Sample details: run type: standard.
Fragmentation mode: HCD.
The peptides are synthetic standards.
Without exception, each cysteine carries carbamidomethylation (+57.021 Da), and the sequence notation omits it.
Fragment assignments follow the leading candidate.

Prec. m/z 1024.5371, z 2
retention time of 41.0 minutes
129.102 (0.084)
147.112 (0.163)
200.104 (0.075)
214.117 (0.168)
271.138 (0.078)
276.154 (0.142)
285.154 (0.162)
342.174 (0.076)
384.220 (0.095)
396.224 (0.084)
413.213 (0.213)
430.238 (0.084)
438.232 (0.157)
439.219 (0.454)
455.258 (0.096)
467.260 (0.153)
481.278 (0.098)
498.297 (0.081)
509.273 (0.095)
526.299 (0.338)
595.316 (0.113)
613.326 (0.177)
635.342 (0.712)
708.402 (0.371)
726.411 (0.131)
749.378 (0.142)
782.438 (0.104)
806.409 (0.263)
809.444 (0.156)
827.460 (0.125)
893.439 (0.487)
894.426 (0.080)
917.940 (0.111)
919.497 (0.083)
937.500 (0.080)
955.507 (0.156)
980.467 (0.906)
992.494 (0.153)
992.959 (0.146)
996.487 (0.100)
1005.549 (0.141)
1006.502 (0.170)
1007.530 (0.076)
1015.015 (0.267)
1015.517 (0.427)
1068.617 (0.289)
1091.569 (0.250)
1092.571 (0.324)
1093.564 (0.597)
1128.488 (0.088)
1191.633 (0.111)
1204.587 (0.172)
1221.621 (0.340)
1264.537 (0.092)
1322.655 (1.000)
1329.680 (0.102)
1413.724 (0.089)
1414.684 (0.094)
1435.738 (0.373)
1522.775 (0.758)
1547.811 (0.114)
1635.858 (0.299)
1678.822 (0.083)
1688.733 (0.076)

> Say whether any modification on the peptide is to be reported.
No reportable modification.

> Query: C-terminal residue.
Residue: lysine (K).

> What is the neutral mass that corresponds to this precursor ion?
Evaluating 2 × (m/z − 1.00728) gives 2047.060 Da.

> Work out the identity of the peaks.
y12 1322.655
y9 980.467
y14 1522.775
y5 635.342
y10 1093.564
y8 893.439
y3 439.219
precursor-18(2+) 1015.517
y13 1435.738
b8-18 708.402
y11 1221.621
b6 526.299
y15 1635.858
b11 1068.617
y7 806.409
b5 413.213
b7 613.326
y11-17 1204.587
b3 214.117
y1 147.112
b4 285.154
b9-18 809.444
b10 955.507
y6 749.378
y2 276.154
b8 726.411
b9 827.460
b7-18 595.316
AAQL internal 384.220
b6-17 509.273
b15 1413.724
y1-18 129.102
b10-18 937.500
AAQ internal 271.138
AAAQ internal 342.174
AQ internal 200.104

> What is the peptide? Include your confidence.
AAAAQLSLTQLSSGNPVYEK, firm, 99%

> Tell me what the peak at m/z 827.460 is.
At m/z 827.460 the ion is b9, which denotes the first 9 residues (AAAAQLSLT), charge 1+.